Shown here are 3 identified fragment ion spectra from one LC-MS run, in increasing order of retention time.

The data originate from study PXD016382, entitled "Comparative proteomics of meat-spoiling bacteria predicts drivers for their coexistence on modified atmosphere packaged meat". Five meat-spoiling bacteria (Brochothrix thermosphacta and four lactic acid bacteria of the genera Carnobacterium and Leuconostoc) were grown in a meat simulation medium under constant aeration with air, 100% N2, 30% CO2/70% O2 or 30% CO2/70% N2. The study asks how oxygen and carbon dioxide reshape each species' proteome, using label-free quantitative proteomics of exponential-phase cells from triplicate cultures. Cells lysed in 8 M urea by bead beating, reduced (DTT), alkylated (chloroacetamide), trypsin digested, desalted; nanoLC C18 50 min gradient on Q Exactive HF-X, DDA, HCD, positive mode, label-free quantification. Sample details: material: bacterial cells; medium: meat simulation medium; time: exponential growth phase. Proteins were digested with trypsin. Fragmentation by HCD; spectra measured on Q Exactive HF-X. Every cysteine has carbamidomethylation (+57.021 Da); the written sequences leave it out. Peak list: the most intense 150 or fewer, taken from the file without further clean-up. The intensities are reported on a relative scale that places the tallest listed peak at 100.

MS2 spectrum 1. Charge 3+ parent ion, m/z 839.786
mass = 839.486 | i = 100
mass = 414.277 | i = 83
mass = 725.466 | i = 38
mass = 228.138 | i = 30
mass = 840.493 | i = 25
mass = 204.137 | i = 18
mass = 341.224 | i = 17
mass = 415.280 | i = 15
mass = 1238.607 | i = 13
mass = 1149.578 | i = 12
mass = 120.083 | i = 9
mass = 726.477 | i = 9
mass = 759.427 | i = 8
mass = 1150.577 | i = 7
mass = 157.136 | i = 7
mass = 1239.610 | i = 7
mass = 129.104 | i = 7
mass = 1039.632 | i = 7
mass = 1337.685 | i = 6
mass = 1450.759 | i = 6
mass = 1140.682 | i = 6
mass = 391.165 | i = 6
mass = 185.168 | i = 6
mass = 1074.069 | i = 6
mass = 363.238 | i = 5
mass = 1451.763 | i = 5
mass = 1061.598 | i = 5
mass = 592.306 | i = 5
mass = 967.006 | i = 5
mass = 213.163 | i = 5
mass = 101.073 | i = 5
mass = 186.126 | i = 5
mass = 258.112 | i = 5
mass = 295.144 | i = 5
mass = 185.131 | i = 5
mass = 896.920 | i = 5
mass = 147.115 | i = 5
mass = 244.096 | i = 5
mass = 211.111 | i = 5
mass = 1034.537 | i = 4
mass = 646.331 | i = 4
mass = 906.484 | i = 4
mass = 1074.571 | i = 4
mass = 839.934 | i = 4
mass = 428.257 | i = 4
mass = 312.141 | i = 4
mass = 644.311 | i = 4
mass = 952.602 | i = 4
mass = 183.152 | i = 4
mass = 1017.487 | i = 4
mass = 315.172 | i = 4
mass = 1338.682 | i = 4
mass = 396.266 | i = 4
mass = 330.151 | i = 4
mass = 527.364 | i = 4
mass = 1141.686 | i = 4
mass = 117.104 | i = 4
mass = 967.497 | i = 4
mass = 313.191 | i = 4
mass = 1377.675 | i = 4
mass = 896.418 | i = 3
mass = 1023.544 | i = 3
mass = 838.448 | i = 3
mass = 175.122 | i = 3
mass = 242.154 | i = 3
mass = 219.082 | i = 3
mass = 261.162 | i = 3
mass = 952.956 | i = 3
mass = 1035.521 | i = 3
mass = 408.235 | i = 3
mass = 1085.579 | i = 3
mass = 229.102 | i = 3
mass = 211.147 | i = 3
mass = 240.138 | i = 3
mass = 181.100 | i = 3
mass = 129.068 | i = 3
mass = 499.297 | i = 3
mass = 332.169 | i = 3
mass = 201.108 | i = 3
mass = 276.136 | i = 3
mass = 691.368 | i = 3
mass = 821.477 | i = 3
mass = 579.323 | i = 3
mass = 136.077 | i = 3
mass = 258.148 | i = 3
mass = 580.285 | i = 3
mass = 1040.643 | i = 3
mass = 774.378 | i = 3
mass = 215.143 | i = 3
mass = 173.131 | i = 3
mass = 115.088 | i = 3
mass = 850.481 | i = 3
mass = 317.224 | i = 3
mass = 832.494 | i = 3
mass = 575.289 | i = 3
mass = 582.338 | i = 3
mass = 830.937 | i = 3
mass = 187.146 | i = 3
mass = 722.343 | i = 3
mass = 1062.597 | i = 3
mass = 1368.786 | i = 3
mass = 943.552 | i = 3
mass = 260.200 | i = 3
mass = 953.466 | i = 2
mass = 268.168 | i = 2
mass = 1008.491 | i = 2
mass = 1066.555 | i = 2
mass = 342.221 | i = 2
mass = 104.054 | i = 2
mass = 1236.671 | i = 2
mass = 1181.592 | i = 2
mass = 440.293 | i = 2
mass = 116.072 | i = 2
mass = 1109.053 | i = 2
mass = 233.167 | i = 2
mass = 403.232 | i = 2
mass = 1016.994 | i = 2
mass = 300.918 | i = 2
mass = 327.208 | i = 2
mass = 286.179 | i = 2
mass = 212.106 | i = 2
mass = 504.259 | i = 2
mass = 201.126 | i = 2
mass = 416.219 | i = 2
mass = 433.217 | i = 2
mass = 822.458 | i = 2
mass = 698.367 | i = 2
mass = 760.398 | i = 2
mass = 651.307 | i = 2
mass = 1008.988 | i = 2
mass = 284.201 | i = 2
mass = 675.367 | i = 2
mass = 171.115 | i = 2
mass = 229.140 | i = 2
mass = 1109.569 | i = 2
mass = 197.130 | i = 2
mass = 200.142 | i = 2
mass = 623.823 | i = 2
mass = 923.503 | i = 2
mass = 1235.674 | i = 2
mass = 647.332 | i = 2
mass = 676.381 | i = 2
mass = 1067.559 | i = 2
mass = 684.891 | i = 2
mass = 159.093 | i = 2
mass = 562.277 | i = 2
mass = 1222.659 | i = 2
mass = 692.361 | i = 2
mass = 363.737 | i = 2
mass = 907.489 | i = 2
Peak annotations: y1 +K (147.12); y2 +G (204.14); y3 +I (317.22); y4 +P (414.28); y5 +I (527.36); y7 +PT (725.47); y7++ (363.24); y9 +LN (952.60); y10 +S (1039.63); y11 +T (1140.68); y13 +PM (1368.79); y13++ (684.89); b2 +GK (186.13); b3 +E (315.17); b4 +I (428.26); b5 +A (499.30); b6 +M[Oxidation] (646.33); b7 +I (759.43); b8 +F (906.48); b9 +Q (1034.54); b10 +D (1149.58); b10++ (575.29); b11++ +P (623.82); b12 +M (1377.68); y1-H2O (129.10); y4-H2O (396.27); y13-NH3++ (676.38); b10-CH4SO (1085.58); b14-H2O++ (774.38); int. IA-CO (157.14); int. IG (171.12); int. SL-CO (173.13); int. IP-CO (183.15); int. IA (185.13); int. TI-CO (187.15); int. TI-H2O (197.13); int. LN-CO (200.14); int. PM-CO (201.11); int. SL (201.13); int. IP (211.15); int. NP (212.11); int. TI (215.14); int. AM[Oxidation] (219.08); int. LN (228.14); int. PM (229.10); int. IF-CO (233.17); int. KE-H2O (240.14); int. QD (244.10); int. KE (258.15); int. IF (261.16); int. PIG (268.17); int. FQ (276.14); int. PMT-H2O (312.14); int. PMT (330.15); int. IAM[Oxidation] (332.17); int. FQD (391.17); int. TSLN (416.22); int. MTSL (433.22); imm(Q) (101.07); imm(M) (104.05); imm(F) (120.08); int. LN iso1 (229.14); y7++ iso1 (363.74); y4 iso1 (415.28); b6 iso1 (647.33); b8 iso1 (907.49); y10 iso1 (1040.64); y11 iso1 (1141.69); b10 iso1 (1150.58)
Assignment: GKEIAM[Oxidation]IFQDPMTSLNPTIPIGK
Reliability: 0.99
Not ruled out: nothing close

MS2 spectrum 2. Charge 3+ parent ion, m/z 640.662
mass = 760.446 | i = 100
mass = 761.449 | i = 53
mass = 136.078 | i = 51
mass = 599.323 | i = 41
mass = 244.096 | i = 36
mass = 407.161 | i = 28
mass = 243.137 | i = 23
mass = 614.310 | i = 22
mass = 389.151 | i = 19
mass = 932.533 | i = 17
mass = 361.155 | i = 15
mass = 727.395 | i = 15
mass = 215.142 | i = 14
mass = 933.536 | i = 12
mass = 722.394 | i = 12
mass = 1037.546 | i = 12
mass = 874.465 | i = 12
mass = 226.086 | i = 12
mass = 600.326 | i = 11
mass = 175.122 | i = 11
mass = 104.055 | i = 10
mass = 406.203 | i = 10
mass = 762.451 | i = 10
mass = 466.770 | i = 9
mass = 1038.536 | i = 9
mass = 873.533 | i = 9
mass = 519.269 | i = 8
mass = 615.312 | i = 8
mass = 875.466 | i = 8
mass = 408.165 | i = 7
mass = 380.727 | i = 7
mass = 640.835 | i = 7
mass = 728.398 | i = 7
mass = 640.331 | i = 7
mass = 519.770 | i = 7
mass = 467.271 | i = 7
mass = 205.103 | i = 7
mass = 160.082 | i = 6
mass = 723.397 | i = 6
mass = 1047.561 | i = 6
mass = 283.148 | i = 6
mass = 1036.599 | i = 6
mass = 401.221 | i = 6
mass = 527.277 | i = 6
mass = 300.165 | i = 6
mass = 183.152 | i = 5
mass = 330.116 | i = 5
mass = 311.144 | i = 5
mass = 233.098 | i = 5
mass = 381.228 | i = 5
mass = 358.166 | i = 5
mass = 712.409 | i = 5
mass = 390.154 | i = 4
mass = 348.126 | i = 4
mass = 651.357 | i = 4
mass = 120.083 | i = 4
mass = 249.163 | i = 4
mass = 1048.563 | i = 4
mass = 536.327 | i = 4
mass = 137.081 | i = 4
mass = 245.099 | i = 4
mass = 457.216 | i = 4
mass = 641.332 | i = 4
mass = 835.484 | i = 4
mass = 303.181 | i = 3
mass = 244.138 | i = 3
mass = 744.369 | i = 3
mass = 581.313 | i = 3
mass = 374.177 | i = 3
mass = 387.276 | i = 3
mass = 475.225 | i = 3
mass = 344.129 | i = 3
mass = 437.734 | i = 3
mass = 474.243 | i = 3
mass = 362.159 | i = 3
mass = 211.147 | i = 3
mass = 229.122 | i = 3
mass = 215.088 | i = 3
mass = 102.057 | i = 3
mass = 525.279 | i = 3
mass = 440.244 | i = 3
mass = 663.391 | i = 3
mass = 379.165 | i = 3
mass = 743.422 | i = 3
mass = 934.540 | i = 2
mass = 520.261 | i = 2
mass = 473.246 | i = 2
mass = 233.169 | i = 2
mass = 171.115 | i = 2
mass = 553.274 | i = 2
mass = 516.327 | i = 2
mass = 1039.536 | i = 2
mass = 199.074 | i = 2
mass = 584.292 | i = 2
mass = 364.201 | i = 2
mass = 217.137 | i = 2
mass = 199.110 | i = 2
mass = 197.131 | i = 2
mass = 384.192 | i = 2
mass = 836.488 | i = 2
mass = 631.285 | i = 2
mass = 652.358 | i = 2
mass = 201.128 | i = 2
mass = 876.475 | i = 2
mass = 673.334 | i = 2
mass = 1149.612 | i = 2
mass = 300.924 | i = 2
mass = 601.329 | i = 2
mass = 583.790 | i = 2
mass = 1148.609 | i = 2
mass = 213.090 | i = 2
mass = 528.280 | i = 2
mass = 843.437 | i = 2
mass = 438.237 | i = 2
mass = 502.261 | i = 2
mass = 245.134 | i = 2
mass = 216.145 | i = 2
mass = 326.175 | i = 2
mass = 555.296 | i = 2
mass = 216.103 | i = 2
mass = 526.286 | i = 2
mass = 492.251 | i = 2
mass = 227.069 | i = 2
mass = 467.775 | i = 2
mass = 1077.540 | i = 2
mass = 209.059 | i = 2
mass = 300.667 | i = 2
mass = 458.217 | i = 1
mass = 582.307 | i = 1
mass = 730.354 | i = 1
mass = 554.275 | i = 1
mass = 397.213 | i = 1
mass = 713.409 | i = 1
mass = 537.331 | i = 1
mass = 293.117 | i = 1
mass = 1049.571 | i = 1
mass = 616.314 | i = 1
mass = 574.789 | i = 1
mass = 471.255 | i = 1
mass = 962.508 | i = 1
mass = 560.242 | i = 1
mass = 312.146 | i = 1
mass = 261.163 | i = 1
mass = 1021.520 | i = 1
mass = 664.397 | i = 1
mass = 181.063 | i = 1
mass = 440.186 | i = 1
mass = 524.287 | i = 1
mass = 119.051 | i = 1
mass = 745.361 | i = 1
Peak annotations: y1 +R (175.12); y3 +PE (401.22); y5 +PT (599.32); y5++ (300.17); y6 +I (712.41); y8 +SY (962.51); y9 +D (1077.54); b2 +ID (229.12); b3 +E (358.17); b4 +L (471.26); b6 +MA (673.33); b7 +A (744.37); b8 +V (843.44); y3-NH3 (384.19); y5-H2O (581.31); y8-NH3++ (473.25); a2 (201.13); int. ELM (374.18); imm(E) (102.06); imm(M) (104.06); imm(Y) (136.08); imm(Y) iso1 (137.08); y5++ iso1 (300.67); y5 iso1 (600.33); y5 iso2 (601.33); y6 iso1 (713.41)
Assignment: IDELMAAVDSYIPTPER
Reliability: 0.99
Not ruled out: nothing close

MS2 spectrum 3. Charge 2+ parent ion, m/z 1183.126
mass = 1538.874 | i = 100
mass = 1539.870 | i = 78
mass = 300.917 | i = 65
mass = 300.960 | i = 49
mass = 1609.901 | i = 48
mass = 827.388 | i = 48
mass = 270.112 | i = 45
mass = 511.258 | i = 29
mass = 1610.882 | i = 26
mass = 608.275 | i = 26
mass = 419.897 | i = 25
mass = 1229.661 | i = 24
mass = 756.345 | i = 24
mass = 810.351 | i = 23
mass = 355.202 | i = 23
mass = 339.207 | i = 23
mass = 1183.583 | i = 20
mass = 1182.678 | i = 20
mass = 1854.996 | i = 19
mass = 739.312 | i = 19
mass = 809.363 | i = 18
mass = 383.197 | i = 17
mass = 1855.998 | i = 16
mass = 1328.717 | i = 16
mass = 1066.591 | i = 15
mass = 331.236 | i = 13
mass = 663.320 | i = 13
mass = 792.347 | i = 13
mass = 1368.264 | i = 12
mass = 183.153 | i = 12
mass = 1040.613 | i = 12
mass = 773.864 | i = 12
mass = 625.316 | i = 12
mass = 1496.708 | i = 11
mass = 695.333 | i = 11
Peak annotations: y3 +IAK (331.24); y10 (1066.59); y11 +Y (1229.66); y12 +V (1328.72); y14 +PI (1538.87); y15 +A (1609.90); y17 +NM (1855.00); b3 +DGP (270.11); b4 +L (383.20); b5 +Q (511.26); b7 +NM (756.35); b8 +A (827.39); b6-NH3 (608.28); b7-NH3 (739.31); b8-H2O (809.36); b8-NH3 (810.35); a4 (355.20); int. PLQ (339.21); y14 iso1 (1539.87); y17 iso1 (1856.00)
Assignment: DGPLQNMAPIVYEFSATSIIAK
Reliability: 0.90
Not ruled out: nothing close